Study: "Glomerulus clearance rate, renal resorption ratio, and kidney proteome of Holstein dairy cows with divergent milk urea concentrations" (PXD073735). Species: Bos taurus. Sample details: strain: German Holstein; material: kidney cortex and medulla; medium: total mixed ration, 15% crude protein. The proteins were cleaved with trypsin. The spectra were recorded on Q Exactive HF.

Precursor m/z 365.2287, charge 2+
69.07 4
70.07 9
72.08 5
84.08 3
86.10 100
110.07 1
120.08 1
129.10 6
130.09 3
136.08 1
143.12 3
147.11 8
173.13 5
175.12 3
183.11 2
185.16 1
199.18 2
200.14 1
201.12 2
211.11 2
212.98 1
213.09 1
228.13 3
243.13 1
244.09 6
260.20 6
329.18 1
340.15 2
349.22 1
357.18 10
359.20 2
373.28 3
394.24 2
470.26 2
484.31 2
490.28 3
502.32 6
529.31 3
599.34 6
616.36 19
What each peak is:
immonium K-NH3: 84.08
immonium L/I: 86.10
y1-H2O: 129.10
y1-NH3: 130.09
y1: 147.11
b3: 244.09
y2: 260.20
a4: 329.18
b4: 357.18
y3: 373.28
b5: 470.26
Peptide candidates:
* AGDLLLK: about even, 40%
* GLGEILK: less likely, 15%
The evidence is split between these peptides.
Precursor neutral mass: 728.443 Da